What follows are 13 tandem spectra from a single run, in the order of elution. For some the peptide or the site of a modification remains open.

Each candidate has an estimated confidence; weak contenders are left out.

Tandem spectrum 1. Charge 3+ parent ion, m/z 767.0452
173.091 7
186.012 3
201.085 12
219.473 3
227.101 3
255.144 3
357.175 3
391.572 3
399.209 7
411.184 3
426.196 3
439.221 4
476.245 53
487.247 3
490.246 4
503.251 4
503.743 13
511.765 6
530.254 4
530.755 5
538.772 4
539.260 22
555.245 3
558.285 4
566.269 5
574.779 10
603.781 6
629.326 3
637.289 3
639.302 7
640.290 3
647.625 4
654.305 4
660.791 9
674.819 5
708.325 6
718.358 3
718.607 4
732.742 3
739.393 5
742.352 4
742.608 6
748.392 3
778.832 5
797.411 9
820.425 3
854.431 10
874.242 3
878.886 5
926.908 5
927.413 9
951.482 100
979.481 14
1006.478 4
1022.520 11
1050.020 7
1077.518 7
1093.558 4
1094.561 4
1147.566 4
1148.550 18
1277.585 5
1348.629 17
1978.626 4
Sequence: AEPPKAPEQEQ(deam)AAPGPAAGGEAPK (fairly confident)
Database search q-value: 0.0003
Taxon: Homo sapiens
Ions assigned:
173.091 7 a2+
186.012 3 ?
201.085 12 b2+
219.473 3 ?
227.101 3 int EP
255.144 3 ?
357.175 3 ?
391.572 3 ?
399.209 7 y9++
411.184 3 ?
426.196 3 int APEQ
439.221 4 ?
476.245 53 y11++
487.247 3 ?
490.246 4 ?
503.251 4 y12-NH3++
503.743 13 ?
511.765 6 y12++
530.254 4 b10-H2O++
530.755 5 ?
538.772 4 y13-NH3++
539.260 22 b10++
555.245 3 ?
558.285 4 y6+
566.269 5 ?
574.779 10 ?
603.781 6 b11++
629.326 3 y7+
637.289 3 ?
639.302 7 b12++
640.290 3 ?
647.625 4 ?
654.305 4 ?
660.791 9 ?
674.819 5 b13++
708.325 6 ?
718.358 3 ?
718.607 4 ?
732.742 3 ?
739.393 5 ?
742.352 4 ?
742.608 6 ?
748.392 3 ?
778.832 5 ?
797.411 9 y9+
820.425 3 ?
854.431 10 y10+
874.242 3 ?
878.886 5 ?
926.908 5 ?
927.413 9 ?
951.482 100 y11+
979.481 14 ?
1006.478 4 ?
1022.520 11 y12+
1050.020 7 y22++
1077.518 7 b10+
1093.558 4 y13+
1094.561 4 y13+ M+1
1147.566 4 ?
1148.550 18 ?
1277.585 5 b12+
1348.629 17 b13+
1978.626 4 ?

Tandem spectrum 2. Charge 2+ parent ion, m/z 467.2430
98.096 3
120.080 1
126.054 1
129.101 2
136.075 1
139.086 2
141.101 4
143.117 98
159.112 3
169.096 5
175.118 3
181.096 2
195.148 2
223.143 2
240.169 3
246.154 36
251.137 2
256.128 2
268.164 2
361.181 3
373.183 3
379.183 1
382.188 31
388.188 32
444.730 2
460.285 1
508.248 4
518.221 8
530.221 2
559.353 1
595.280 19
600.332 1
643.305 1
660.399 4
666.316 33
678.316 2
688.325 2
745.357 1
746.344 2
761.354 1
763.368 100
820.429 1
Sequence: (cam)-LPASFDAR (fairly confident)
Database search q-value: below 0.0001
Taxon: Homo sapiens
Ions assigned:
98.096 3 ?
120.080 1 imm F
126.054 1 ?
129.101 2 ?
136.075 1 ?
139.086 2 ?
141.101 4 int PA-CO
143.117 98 a1+
159.112 3 ?
169.096 5 int PA
175.118 3 y1+
181.096 2 ?
195.148 2 ?
223.143 2 ?
240.169 3 a2+
246.154 36 y2+
251.137 2 ?
256.128 2 int PAS
268.164 2 b2+
361.181 3 y3+
373.183 3 y7-H2O++
379.183 1 ?
382.188 31 y7++
388.188 32 ?
444.730 2 ?
460.285 1 ?
508.248 4 y4+
518.221 8 int PASFD
530.221 2 ?
559.353 1 ?
595.280 19 y5+
600.332 1 ?
643.305 1 ?
660.399 4 ?
666.316 33 y6+
678.316 2 ?
688.325 2 b6+
745.357 1 y7-H2O+
746.344 2 y7-NH3+
761.354 1 ?
763.368 100 y7+
820.429 1 ?

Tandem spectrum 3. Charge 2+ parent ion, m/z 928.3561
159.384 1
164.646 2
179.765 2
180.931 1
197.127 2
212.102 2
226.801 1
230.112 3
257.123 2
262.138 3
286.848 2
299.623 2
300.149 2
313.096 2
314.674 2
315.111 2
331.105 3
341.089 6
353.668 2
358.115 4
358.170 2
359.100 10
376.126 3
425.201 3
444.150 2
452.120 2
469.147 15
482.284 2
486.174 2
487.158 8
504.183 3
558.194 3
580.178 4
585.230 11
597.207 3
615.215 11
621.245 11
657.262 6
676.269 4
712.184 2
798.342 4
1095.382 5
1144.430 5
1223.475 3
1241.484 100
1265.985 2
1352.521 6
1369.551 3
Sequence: C(cam)NTQ(-nh3)QPGC(cam)ENVC(cam)YDK (tentative); or C(cam)NTQQ(-nh3)PGC(cam)ENVC(cam)YDK (doubtful); or C(cam)N(-nh3)TQQPGC(cam)ENVC(cam)YDK (doubtful)
Ions assigned for the first candidate:
159.384 1 ?
164.646 2 ?
179.765 2 ?
180.931 1 ?
197.127 2 ?
212.102 2 ?
226.801 1 ?
230.112 3 ?
257.123 2 ?
262.138 3 y2+
286.848 2 ?
299.623 2 ?
300.149 2 ?
313.096 2 ?
314.674 2 ?
315.111 2 int PGC(cam)
331.105 3 ?
341.089 6 ?
353.668 2 ?
358.115 4 b3-H2O+
358.170 2 ?
359.100 10 b3-NH3+
376.126 3 b3+
425.201 3 y3+
444.150 2 int PGC(cam)E
452.120 2 ?
469.147 15 b4-H2O+
482.284 2 ?
486.174 2 ?
487.158 8 b4+
504.183 3 ?
558.194 3 int PGC(cam)EN
580.178 4 ?
585.230 11 y4+
597.207 3 b5-H2O+
615.215 11 b5+
621.245 11 y10++
657.262 6 int PGC(cam)ENV
676.269 4 y11-H2O++
712.184 2 ?
798.342 4 y6+
1095.382 5 ?
1144.430 5 y9+
1223.475 3 y10-H2O+
1241.484 100 y10+
1265.985 2 ?
1352.521 6 y11-NH3+
1369.551 3 y11+

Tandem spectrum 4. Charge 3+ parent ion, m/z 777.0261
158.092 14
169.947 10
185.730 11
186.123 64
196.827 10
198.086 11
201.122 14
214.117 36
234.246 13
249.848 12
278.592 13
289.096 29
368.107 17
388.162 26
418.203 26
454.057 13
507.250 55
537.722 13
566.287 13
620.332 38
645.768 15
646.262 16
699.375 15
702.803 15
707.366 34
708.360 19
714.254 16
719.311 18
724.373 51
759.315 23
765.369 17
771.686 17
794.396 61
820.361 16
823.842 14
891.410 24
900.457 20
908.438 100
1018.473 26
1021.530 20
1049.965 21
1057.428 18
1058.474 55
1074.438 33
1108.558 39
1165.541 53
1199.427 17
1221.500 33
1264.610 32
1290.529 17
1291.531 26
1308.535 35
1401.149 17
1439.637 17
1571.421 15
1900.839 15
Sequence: (cam)-GVSGDRDENSFSLNSSISSSAR (doubtful)
Ions assigned:
158.092 14 y1-NH3+
169.947 10 ?
185.730 11 ?
186.123 64 a2+
196.827 10 ?
198.086 11 ?
201.122 14 int SL
214.117 36 b2+
234.246 13 ?
249.848 12 ?
278.592 13 ?
289.096 29 ?
368.107 17 ?
388.162 26 ?
418.203 26 ?
454.057 13 ?
507.250 55 y5+
537.722 13 b10++
566.287 13 ?
620.332 38 y6+
645.768 15 b12-H2O++
646.262 16 b12-NH3++
699.375 15 ?
702.803 15 b13-NH3++
707.366 34 y7+
708.360 19 ?
714.254 16 ?
719.311 18 ?
724.373 51 ?
759.315 23 ?
765.369 17 ?
771.686 17 ?
794.396 61 y8+
820.361 16 ?
823.842 14 ?
891.410 24 y9-NH3+
900.457 20 ?
908.438 100 y9+
1018.473 26 ?
1021.530 20 y10+
1049.965 21 y20-NH3++
1057.428 18 ?
1058.474 55 y20++
1074.438 33 b10+
1108.558 39 y11+
1165.541 53 ?
1199.427 17 ?
1221.500 33 b11+
1264.610 32 ?
1290.529 17 b12-H2O+
1291.531 26 b12-H2O+ M+1
1308.535 35 b12+
1401.149 17 ?
1439.637 17 ?
1571.421 15 ?
1900.839 15 ?

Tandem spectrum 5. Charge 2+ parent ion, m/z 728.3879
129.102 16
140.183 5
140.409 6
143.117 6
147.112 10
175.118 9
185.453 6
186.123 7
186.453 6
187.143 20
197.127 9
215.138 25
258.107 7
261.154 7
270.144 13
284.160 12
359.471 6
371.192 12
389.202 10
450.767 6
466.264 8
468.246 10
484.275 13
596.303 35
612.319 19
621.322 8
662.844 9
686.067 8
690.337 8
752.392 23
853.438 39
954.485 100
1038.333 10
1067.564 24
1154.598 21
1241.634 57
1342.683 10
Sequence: LTSSLTTK(fo)GASSFK (fairly confident)
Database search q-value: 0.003
Taxon: Homo sapiens
Ions assigned:
129.102 16 y1-H2O+
140.183 5 ?
140.409 6 ?
143.117 6 ?
147.112 10 y1+
175.118 9 ?
185.453 6 ?
186.123 7 ?
186.453 6 ?
187.143 20 a2+
197.127 9 b2-H2O+
215.138 25 b2+
258.107 7 ?
261.154 7 ?
270.144 13 ?
284.160 12 b3-H2O+
359.471 6 ?
371.192 12 b4-H2O+
389.202 10 b4+
450.767 6 ?
466.264 8 ?
468.246 10 y4+
484.275 13 b5-H2O+
596.303 35 y6+
612.319 19 y12-H2O++
621.322 8 y12++
662.844 9 y13-H2O++
686.067 8 ?
690.337 8 ?
752.392 23 y7+
853.438 39 y8+
954.485 100 y9+
1038.333 10 ?
1067.564 24 y10+
1154.598 21 y11+
1241.634 57 y12+
1342.683 10 y13+

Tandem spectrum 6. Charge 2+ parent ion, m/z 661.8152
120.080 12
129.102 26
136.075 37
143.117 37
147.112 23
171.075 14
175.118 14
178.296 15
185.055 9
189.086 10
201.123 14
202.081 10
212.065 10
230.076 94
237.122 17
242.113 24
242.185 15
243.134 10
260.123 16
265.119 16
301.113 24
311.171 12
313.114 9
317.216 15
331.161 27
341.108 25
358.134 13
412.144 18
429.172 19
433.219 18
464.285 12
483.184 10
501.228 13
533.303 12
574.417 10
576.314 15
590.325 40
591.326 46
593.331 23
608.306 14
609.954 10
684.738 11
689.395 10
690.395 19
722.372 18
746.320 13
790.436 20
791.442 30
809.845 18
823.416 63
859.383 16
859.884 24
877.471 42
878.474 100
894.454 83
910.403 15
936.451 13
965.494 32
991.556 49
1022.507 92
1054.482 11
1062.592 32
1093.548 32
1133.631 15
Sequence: no reliable match

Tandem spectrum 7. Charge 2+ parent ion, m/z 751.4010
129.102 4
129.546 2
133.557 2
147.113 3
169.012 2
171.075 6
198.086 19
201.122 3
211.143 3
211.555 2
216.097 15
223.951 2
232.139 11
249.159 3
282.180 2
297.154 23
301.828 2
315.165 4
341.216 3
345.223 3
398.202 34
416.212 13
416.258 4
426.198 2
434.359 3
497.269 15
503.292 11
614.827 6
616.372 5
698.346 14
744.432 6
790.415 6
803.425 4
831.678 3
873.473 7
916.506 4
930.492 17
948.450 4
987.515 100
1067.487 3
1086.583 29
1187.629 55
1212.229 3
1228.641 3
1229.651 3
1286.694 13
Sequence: (cam)-ASVTVGGEQISAIGR (leaning)
Ions assigned:
129.102 4 ?
129.546 2 ?
133.557 2 ?
147.113 3 ?
169.012 2 ?
171.075 6 ?
198.086 19 b2-H2O+
201.122 3 int VT
211.143 3 ?
211.555 2 ?
216.097 15 b2+
223.951 2 ?
232.139 11 y2+
249.159 3 ?
282.180 2 ?
297.154 23 b3-H2O+
301.828 2 ?
315.165 4 b3+
341.216 3 ?
345.223 3 y3+
398.202 34 b4-H2O+
416.212 13 b4+
416.258 4 y4+
426.198 2 ?
434.359 3 ?
497.269 15 b5-H2O+
503.292 11 y5+
614.827 6 ?
616.372 5 y6+
698.346 14 ?
744.432 6 y7+
790.415 6 ?
803.425 4 ?
831.678 3 ?
873.473 7 y8+
916.506 4 ?
930.492 17 y9+
948.450 4 ?
987.515 100 y10+
1067.487 3 ?
1086.583 29 y11+
1187.629 55 y12+
1212.229 3 ?
1228.641 3 ?
1229.651 3 ?
1286.694 13 y13+

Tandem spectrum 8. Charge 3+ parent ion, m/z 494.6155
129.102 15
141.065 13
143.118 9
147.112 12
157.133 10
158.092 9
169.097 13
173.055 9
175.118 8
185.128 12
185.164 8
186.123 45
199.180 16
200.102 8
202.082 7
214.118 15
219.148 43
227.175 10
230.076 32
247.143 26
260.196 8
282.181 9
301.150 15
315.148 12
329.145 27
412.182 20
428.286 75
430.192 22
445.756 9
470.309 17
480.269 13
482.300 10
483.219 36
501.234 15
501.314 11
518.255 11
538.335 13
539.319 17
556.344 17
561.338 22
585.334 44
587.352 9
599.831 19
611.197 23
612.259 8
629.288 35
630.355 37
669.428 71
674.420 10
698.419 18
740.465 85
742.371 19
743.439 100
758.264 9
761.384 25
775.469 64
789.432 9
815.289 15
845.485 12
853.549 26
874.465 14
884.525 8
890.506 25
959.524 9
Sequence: (cam)-GDVTAQIALQPALK (leaning)
Ions assigned:
129.102 15 y1-H2O+
141.065 13 ?
143.118 9 ?
147.112 12 y1+
157.133 10 ?
158.092 9 ?
169.097 13 ?
173.055 9 ?
175.118 8 ?
185.128 12 ?
185.164 8 ?
186.123 45 ?
199.180 16 ?
200.102 8 ?
202.082 7 a2+
214.118 15 ?
219.148 43 ?
227.175 10 ?
230.076 32 b2+
247.143 26 ?
260.196 8 y2+
282.181 9 int PAL
301.150 15 a3+
315.148 12 ?
329.145 27 b3+
412.182 20 b4-H2O+
428.286 75 y4+
430.192 22 b4+
445.756 9 ?
470.309 17 ?
480.269 13 ?
482.300 10 ?
483.219 36 b5-H2O+
501.234 15 b5+
501.314 11 ?
518.255 11 ?
538.335 13 ?
539.319 17 y5-NH3+
556.344 17 y5+
561.338 22 ?
585.334 44 ?
587.352 9 ?
599.831 19 ?
611.197 23 ?
612.259 8 b6-NH3+
629.288 35 b6+
630.355 37 ?
669.428 71 y6+
674.420 10 ?
698.419 18 ?
740.465 85 y7+
742.371 19 b7+
743.439 100 ?
758.264 9 ?
761.384 25 ?
775.469 64 ?
789.432 9 ?
815.289 15 ?
845.485 12 ?
853.549 26 y8+
874.465 14 ?
884.525 8 ?
890.506 25 ?
959.524 9 ?

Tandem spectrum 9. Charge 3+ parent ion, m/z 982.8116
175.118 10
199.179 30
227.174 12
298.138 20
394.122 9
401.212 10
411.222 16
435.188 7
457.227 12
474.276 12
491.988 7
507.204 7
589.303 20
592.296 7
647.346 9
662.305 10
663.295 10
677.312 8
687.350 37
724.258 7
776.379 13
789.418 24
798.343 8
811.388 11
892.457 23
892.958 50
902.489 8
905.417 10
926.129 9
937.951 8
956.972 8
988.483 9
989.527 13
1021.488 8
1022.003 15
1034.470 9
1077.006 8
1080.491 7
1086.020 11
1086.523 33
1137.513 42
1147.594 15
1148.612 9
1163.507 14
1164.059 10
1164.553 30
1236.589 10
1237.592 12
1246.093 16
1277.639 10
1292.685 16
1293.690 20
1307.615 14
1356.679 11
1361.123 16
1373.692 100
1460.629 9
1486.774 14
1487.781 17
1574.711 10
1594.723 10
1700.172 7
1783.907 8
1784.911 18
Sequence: LIDDYGVEEEPAELPEGTSLTVDNK(cam)R (leaning)
Ions assigned:
175.118 10 y1+
199.179 30 a2+
227.174 12 b2+
298.138 20 int EPA
394.122 9 int DDY
401.212 10 ?
411.222 16 int PAEL
435.188 7 ?
457.227 12 b4+
474.276 12 y3+
491.988 7 ?
507.204 7 int IDDY
589.303 20 y4+
592.296 7 ?
647.346 9 ?
662.305 10 ?
663.295 10 ?
677.312 8 b6+
687.350 37 y12++
724.258 7 ?
776.379 13 b7+
789.418 24 y6+
798.343 8 ?
811.388 11 ?
892.457 23 y16++
892.958 50 ?
902.489 8 y7+
905.417 10 b8+
926.129 9 ?
937.951 8 ?
956.972 8 y17++
988.483 9 ?
989.527 13 y8+
1021.488 8 y18++
1022.003 15 ?
1034.470 9 b9+
1077.006 8 y19-H2O++
1080.491 7 ?
1086.020 11 y19++
1086.523 33 ?
1137.513 42 ?
1147.594 15 y10+
1148.612 9 ?
1163.507 14 b10+
1164.059 10 y21++
1164.553 30 ?
1236.589 10 y22-H2O++
1237.592 12 ?
1246.093 16 ?
1277.639 10 ?
1292.685 16 ?
1293.690 20 ?
1307.615 14 ?
1356.679 11 y12-NH3+
1361.123 16 ?
1373.692 100 y12+
1460.629 9 b13+
1486.774 14 y13+
1487.781 17 y13+ M+1
1574.711 10 ?
1594.723 10 ?
1700.172 7 ?
1783.907 8 y16+
1784.911 18 ?

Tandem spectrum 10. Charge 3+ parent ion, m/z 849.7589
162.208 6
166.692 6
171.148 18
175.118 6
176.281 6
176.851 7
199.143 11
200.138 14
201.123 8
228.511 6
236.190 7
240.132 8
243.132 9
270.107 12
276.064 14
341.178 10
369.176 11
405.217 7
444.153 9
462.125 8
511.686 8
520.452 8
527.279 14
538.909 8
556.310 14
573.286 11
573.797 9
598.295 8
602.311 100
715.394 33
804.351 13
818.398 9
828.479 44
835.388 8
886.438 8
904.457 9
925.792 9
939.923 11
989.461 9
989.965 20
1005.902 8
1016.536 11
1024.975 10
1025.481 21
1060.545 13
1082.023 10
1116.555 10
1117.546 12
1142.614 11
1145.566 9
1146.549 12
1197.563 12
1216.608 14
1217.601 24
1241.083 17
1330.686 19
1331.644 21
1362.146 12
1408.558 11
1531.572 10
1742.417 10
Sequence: (cam)-AKPYEGSILEADC(cam)DILIPAASEK (doubtful); or AKPYE(cam)GSILEADC(cam)DILIPAASEK (doubtful)
Ions assigned for the first candidate:
162.208 6 ?
166.692 6 ?
171.148 18 ?
175.118 6 ?
176.281 6 ?
176.851 7 ?
199.143 11 ?
200.138 14 ?
201.123 8 ?
228.511 6 ?
236.190 7 ?
240.132 8 b2-NH3+
243.132 9 ?
270.107 12 ?
276.064 14 ?
341.178 10 ?
369.176 11 ?
405.217 7 ?
444.153 9 ?
462.125 8 int ADC(cam)D
511.686 8 ?
520.452 8 ?
527.279 14 ?
538.909 8 ?
556.310 14 ?
573.286 11 b10++
573.797 9 ?
598.295 8 ?
602.311 100 y6+
715.394 33 y7+
804.351 13 ?
818.398 9 ?
828.479 44 y8+
835.388 8 ?
886.438 8 b8-NH3+
904.457 9 ?
925.792 9 ?
939.923 11 ?
989.461 9 ?
989.965 20 ?
1005.902 8 ?
1016.536 11 b9+
1024.975 10 ?
1025.481 21 ?
1060.545 13 ?
1082.023 10 ?
1116.555 10 ?
1117.546 12 ?
1142.614 11 ?
1145.566 9 b10+
1146.549 12 ?
1197.563 12 ?
1216.608 14 b11+
1217.601 24 ?
1241.083 17 ?
1330.686 19 ?
1331.644 21 b12+
1362.146 12 ?
1408.558 11 ?
1531.572 10 ?
1742.417 10 ?

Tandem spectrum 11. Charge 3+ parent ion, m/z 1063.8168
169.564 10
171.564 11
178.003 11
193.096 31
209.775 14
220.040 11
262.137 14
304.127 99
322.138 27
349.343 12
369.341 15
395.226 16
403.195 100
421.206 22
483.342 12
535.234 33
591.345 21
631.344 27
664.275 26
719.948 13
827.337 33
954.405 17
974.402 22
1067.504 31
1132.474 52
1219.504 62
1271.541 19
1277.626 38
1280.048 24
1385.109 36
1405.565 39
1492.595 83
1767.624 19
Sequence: (cam)-YTVPLPSPVQDSENLSGESGTFYEGTDDK (tentative)
Ions assigned:
169.564 10 ?
171.564 11 ?
178.003 11 ?
193.096 31 a1+
209.775 14 ?
220.040 11 ?
262.137 14 y2+
304.127 99 b2-H2O+
322.138 27 b2+
349.343 12 ?
369.341 15 ?
395.226 16 int PLPS
403.195 100 b3-H2O+
421.206 22 b3+
483.342 12 ?
535.234 33 y5+
591.345 21 int PLPSPV
631.344 27 b5+
664.275 26 y6+
719.948 13 ?
827.337 33 y7+
954.405 17 ?
974.402 22 y8+
1067.504 31 ?
1132.474 52 y10+
1219.504 62 y11+
1271.541 19 y24-NH3++
1277.626 38 ?
1280.048 24 y24++
1385.109 36 y26++
1405.565 39 y13+
1492.595 83 y14+
1767.624 19 ?

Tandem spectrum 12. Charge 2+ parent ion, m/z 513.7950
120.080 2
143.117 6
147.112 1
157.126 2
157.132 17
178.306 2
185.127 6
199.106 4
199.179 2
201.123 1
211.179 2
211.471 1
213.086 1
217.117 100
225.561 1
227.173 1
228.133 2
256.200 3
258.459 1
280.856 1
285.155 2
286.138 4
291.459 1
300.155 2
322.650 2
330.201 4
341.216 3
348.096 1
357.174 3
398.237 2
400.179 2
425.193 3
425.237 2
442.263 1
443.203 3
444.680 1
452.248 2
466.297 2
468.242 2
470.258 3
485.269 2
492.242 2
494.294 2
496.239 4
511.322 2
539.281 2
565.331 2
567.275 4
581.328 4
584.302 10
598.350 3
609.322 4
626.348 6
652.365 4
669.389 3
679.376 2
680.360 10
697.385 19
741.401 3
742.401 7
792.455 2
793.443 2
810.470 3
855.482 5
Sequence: AIDGLNLLPT (confident)
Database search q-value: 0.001
Taxon: Homo sapiens
Ions assigned:
120.080 2 ?
143.117 6 ?
147.112 1 ?
157.126 2 ?
157.132 17 a2+
178.306 2 ?
185.127 6 b2+
199.106 4 y2-H2O+
199.179 2 int LL-CO
201.123 1 ?
211.179 2 ?
211.471 1 ?
213.086 1 ?
217.117 100 y2+
225.561 1 ?
227.173 1 int LL
228.133 2 int LN
256.200 3 ?
258.459 1 ?
280.856 1 ?
285.155 2 int GLN
286.138 4 int IDG
291.459 1 ?
300.155 2 b3+
322.650 2 ?
330.201 4 y3+
341.216 3 int LNL
348.096 1 ?
357.174 3 b4+
398.237 2 int GLNL
400.179 2 int DGLN
425.193 3 ?
425.237 2 ?
442.263 1 a5+
443.203 3 ?
444.680 1 ?
452.248 2 b5-H2O+
466.297 2 ?
468.242 2 ?
470.258 3 b5+
485.269 2 ?
492.242 2 ?
494.294 2 ?
496.239 4 ?
511.322 2 ?
539.281 2 ?
565.331 2 ?
567.275 4 b6-NH3+
581.328 4 ?
584.302 10 b6+
598.350 3 ?
609.322 4 ?
626.348 6 ?
652.365 4 ?
669.389 3 a7+
679.376 2 b7-H2O+
680.360 10 b7-NH3+
697.385 19 b7+
741.401 3 ?
742.401 7 ?
792.455 2 b8-H2O+
793.443 2 b8-NH3+
810.470 3 b8+
855.482 5 ?

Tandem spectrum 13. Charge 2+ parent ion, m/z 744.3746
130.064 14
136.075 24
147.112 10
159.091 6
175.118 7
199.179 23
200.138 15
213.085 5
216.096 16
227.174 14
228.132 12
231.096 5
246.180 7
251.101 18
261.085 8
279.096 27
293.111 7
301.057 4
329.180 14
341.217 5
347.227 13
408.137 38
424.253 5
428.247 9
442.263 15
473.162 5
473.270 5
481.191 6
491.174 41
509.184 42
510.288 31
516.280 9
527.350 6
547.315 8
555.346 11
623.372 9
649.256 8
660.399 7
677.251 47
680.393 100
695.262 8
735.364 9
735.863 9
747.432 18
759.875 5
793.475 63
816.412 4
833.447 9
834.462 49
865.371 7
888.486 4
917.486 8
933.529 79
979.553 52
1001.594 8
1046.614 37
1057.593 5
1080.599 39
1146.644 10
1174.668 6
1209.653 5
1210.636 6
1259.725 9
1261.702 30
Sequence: (fo)-SYETWIGIYTVK (fairly confident)
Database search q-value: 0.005
Taxon: Homo sapiens
Ions assigned:
130.064 14 ?
136.075 24 imm Y
147.112 10 y1+
159.091 6 imm W
175.118 7 ?
199.179 23 ?
200.138 15 ?
213.085 5 int ET-H2O
216.096 16 ?
227.174 14 ?
228.132 12 ?
231.096 5 int ET
246.180 7 y2+
251.101 18 a2+
261.085 8 b2-H2O+
279.096 27 b2+
293.111 7 int YE
301.057 4 ?
329.180 14 ?
341.217 5 ?
347.227 13 y3+
408.137 38 b3+
424.253 5 ?
428.247 9 ?
442.263 15 ?
473.162 5 ?
473.270 5 ?
481.191 6 a4+
491.174 41 b4-H2O+
509.184 42 b4+
510.288 31 y4+
516.280 9 ?
527.350 6 ?
547.315 8 ?
555.346 11 ?
623.372 9 y5+
649.256 8 ?
660.399 7 ?
677.251 47 b5-H2O+
680.393 100 y6+
695.262 8 b5+
735.364 9 p-H2O++
735.863 9 p-NH3++
747.432 18 ?
759.875 5 ?
793.475 63 y7+
816.412 4 ?
833.447 9 ?
834.462 49 ?
865.371 7 b7+
888.486 4 ?
917.486 8 ?
933.529 79 ?
979.553 52 y8+
1001.594 8 ?
1046.614 37 ?
1057.593 5 ?
1080.599 39 y9+
1146.644 10 ?
1174.668 6 ?
1209.653 5 y10+
1210.636 6 ?
1259.725 9 ?
1261.702 30 ?

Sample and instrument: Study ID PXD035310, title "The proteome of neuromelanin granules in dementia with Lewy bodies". Biological source: Homo sapiens. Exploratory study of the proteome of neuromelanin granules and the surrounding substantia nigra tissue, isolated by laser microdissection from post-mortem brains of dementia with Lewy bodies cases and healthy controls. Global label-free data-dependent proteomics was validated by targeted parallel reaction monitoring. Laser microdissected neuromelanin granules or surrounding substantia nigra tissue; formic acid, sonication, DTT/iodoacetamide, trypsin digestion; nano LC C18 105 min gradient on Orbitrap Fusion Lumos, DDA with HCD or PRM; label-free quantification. Proteolysis was carried out with trypsin. Fragmentation was carried out by HCD, with Orbitrap Fusion Lumos as the instrument.